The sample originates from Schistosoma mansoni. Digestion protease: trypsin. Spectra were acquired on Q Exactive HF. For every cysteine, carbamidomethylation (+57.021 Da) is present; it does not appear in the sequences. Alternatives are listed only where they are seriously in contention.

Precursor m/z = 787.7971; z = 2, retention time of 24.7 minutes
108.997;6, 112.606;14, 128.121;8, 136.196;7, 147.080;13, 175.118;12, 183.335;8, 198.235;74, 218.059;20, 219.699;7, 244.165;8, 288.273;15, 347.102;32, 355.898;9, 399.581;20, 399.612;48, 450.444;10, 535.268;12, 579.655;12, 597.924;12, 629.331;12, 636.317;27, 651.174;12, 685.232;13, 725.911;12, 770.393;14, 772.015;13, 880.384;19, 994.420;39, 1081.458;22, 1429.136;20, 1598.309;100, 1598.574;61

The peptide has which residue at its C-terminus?
R = arginine.

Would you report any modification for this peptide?
Yes. What should be reported: oxidation on M4.

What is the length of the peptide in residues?
13 residues long.

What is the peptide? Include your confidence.
CGEM[Oxidation]SNDETSICR - firm

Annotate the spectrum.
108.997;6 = ?, 112.606;14 = ?, 128.121;8 = ?, 136.196;7 = ?, 147.080;13 = ?, 175.118;12 = y1, 183.335;8 = ?, 198.235;74 = ?, 218.059;20 = b2, 219.699;7 = ?, 244.165;8 = ?, 288.273;15 = ?, 347.102;32 = b3, 355.898;9 = ?, 399.581;20 = ?, 399.612;48 = ?, 450.444;10 = ?, 535.268;12 = y4, 579.655;12 = ?, 597.924;12 = ?, 629.331;12 = ?, 636.317;27 = y5, 651.174;12 = ?, 685.232;13 = ?, 725.911;12 = ?, 770.393;14 = ?, 772.015;13 = ?, 880.384;19 = y7, 994.420;39 = y8, 1081.458;22 = y9, 1429.136;20 = ?, 1598.309;100 = ?, 1598.574;61 = ?